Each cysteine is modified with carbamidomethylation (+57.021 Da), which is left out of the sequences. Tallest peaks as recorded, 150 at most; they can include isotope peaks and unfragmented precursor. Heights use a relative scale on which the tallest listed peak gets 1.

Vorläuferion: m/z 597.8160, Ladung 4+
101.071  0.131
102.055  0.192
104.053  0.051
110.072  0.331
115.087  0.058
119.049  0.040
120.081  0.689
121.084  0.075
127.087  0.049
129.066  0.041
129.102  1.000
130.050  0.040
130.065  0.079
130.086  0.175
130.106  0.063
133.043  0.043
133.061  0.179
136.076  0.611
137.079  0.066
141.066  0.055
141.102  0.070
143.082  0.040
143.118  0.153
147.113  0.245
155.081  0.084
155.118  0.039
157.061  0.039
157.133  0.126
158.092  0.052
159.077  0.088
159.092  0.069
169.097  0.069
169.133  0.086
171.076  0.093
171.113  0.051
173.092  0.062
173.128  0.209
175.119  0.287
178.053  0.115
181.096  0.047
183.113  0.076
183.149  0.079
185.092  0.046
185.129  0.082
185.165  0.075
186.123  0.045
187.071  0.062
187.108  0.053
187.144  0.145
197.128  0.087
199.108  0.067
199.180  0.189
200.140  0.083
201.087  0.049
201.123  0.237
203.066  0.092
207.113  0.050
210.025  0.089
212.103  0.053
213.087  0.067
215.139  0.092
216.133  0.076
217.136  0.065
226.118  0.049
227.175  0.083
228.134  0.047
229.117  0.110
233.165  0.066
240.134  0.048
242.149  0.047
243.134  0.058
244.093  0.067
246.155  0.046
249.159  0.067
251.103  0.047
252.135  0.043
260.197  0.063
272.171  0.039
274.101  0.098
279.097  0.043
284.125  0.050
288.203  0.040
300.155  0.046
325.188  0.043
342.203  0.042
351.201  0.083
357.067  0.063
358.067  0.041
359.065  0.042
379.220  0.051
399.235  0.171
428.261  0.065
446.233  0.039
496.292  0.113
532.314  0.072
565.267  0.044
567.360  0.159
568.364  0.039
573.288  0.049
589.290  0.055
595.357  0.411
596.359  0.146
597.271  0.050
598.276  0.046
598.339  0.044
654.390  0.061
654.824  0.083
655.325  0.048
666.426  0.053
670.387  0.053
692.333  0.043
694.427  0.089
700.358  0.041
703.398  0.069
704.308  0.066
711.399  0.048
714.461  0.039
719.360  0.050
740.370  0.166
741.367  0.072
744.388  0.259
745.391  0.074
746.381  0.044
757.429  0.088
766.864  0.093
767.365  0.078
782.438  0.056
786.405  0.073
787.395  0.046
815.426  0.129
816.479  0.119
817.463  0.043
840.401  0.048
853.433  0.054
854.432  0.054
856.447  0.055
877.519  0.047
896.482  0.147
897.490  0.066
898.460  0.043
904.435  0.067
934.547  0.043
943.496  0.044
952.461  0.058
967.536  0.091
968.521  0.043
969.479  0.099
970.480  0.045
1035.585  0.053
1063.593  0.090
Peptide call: RLEPVVSDAIYDSKAPN[Deamidated]ASNLK - 80%; or RLEPVVSDAIYDSKAPNASN[Deamidated]LK - 15%
Protein match: Nuclear factor NF-kappa-B p105 subunit (NFKB1, P19838)
Location: 230-251
Taxon: Homo sapiens
Measured neutral mass: 2387.235 Da
Assignments (top candidate): 147.113: y(1) | 260.197: y(2) | 532.314: y(5) | 744.388: y(7) | 815.426: y(8) | 573.288: y(11) 2+ | 654.824: y(12) 2+ | 399.235: b(3) | 496.292: b(4) | 595.357: b(5) | 694.427: b(6) | 896.482: b(8) | 129.102: y(1)-H2O | 130.086: y(1)-NH3 | 127.087: b(2)-NH3 2+ | 240.134: b(4)-NH3 2+ | 567.360: a(5) | 666.426: a(6) | 274.101: internal SDA | 284.125: internal APN[Deamidated] | 300.155: internal DAI | 102.055: E immonium | 136.076: Y immonium | 137.079: Y immonium 13C | 568.364: a(5) 13C | 596.359: b(5) 13C | 655.325: y(12) 2+ 13C | 745.391: y(7) 13C | 897.490: b(8) 13C

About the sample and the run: The sample is from Homo sapiens. Cytoplasmic protein fraction of PBMCs, tryptic digest, shotgun LC-MS/MS on a Q Exactive. Protein cleavage by trypsin. The fragments were produced by HCD.